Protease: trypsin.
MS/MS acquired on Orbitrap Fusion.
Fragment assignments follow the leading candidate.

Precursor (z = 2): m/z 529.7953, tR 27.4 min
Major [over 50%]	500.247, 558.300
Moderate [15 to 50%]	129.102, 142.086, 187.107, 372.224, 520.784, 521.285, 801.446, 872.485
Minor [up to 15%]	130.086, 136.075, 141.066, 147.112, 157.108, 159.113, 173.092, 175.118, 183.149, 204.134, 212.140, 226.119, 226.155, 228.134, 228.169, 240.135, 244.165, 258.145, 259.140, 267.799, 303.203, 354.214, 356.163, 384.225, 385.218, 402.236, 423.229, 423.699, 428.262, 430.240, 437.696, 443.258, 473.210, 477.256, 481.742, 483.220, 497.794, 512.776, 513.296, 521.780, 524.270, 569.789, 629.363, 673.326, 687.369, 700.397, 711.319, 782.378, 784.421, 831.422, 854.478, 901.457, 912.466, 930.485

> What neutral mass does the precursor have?
Subtract 1.00728 from the m/z and multiply the result by 2: 1057.576 Da.

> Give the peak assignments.
147.112: y1 +K | 372.224: y3 +PQ | 443.258: y4 +A | 629.363: y6 +VS | 930.485: y9 +ATE | 687.369: b7 | 784.421: b8 +P | 912.466: b9 +Q | 129.102: y1-H2O | 130.086: y1-NH3 | 258.145: y2-NH3 | 354.214: y3-H2O | 520.784: precursor-H2O 2+ | 521.285: precursor-NH3 2+

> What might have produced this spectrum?
KATEVSAPQK (firm)

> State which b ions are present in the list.
b7, b8 and b9.

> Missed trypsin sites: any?
Missed sites: 1, after K1.

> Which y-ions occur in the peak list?
y1, y3, y4, y6 and y9.